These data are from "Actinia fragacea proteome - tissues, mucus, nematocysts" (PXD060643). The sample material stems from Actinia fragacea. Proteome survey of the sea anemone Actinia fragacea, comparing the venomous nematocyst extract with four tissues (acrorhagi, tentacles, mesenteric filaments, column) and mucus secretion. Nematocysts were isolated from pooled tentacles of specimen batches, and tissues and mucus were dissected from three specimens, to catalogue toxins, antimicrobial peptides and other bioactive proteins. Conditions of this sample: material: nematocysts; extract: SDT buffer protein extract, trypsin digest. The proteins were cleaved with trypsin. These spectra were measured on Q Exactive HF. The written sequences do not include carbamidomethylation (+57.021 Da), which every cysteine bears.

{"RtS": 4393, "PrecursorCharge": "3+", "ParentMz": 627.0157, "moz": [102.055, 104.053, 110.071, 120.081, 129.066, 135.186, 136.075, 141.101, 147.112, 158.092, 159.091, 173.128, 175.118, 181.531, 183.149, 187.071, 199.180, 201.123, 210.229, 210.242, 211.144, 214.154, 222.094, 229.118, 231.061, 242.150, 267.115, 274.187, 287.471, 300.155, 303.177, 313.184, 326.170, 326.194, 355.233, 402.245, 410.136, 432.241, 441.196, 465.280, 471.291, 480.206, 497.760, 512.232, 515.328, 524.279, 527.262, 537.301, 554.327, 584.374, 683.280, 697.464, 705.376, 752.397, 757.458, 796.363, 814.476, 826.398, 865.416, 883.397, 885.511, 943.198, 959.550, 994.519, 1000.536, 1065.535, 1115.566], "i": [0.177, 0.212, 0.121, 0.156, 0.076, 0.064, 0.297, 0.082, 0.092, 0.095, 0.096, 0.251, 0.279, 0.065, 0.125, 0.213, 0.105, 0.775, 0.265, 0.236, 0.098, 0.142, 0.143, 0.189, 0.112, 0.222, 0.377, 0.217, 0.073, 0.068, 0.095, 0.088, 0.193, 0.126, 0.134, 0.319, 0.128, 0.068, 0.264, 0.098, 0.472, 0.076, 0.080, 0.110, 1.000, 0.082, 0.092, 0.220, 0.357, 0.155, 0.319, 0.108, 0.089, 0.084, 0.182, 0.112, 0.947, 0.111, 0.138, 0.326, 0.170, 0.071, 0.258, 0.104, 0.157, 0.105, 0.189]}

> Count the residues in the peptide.
17 residues in total.

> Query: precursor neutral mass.
From (m/z − 1.00728) × 3 we get 1878.025 Da.

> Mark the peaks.
y4 = 515.328; y7 = 814.476; b5 = 554.327; y3 = 402.245; y1 = 175.118; int PIDD = 441.196; b2 = 242.150; b5-17 = 537.301; y2 = 274.187; int PID = 326.170; y10 = 1115.566; y6 = 757.458; immonium E = 102.055; y8 = 885.511; y9 = 1000.536; a2 = 214.154; b3 = 355.233; int PIDDA = 512.232; b9 = 994.519; b4-18 = 465.280; y1-17 = 158.092; int IQA = 313.184; int GEI = 300.155

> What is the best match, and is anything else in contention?
QLIQAPIDDAGEILQVR
Confidence: 0.99

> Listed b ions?
b2, b3, b5 and b9.

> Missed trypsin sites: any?
Zero missed sites.